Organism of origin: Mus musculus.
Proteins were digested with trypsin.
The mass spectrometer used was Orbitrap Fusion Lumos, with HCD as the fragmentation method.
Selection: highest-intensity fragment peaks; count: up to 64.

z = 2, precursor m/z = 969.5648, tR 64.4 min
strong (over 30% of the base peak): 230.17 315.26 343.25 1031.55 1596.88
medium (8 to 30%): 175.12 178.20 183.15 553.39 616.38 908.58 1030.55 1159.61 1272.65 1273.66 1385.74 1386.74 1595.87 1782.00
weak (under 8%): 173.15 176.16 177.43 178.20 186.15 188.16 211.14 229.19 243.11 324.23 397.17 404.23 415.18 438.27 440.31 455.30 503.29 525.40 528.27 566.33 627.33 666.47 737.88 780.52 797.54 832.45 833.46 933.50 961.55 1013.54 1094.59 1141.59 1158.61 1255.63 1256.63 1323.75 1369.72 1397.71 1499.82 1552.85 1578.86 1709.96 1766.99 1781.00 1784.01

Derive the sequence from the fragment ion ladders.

The precursor ion at m/z 969.5648 carries charge 2+, so its neutral mass is 1937.115 Da.

The y ladder begins at 19.018 (water plus a proton) and is read from the C-terminus:
y1 175.12: +156.10 = R
y(n) 404.23: +229.11 = a gap, perhaps Q + T
y(n) 503.29: +99.06 = V
y(n) 616.38: +113.09 = L/I
y(n) 832.45: +216.07 = a gap, perhaps D + T, or E + S
y(n) 933.50: +101.05 = T
y(n) 1030.55: +97.05 = P
y(n) 1158.61: +128.06 = Q
y(n) 1272.65: +114.04 = N
y(n) 1385.74: +113.09 = L/I
y(n) 1595.87: +210.13 = a gap, perhaps L/I + P
Step from the final y ion to the whole peptide (MH+): 342.25 = L/I with the terminal +229.16

Reading from the N-terminal end, the b series starts at a proton (1.007):
b1 343.25: +342.24 = L/I with the terminal +229.16
b2 440.31: +97.06 = P
b3 553.39: +113.08 = L/I
b4 666.47: +113.08 = L/I
b5 780.52: +114.05 = N
b6 908.58: +128.06 = Q

The steps fix (tmt)-LPLLNQPT<216.07>LV<229.11>R, where a mass stands for residues that they leave open. L stands for leucine or isoleucine, which have the same mass.

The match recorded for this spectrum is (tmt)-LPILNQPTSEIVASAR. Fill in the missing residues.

216.07 Da is SE, whose residues add up to 216.075.
229.11 Da is ASA, whose residues add up to 229.106.
Peptide mass: 1937.115 Da (calculated).

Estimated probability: 99%
Labelled peaks: intact tag at 230.17; b1 at 343.25; a1 at 315.26; y10 13C at 1031.55; y10 at 1030.55; y15 at 1595.87; b3 at 553.39; b6 at 908.58; y12 at 1272.65; y6 at 616.38; y1 at 175.12; y13 at 1385.74; b2 at 440.31; y15-NH3 at 1578.86; b4 at 666.47; a3 at 525.40; b5 at 780.52; int PTSE at 415.18; int PILNQ at 566.33; y12-NH3 13C at 1256.63; y11 at 1158.61; y11-NH3 at 1141.59; y5 at 503.29; y12-NH3 at 1255.63; int PIL at 324.23; y4 at 404.23; int PILN at 438.27; int PTSEI at 528.27; y10-NH3 at 1013.54; y9 at 933.50; int PTSEIV at 627.33; y8 13C at 833.46; y8 at 832.45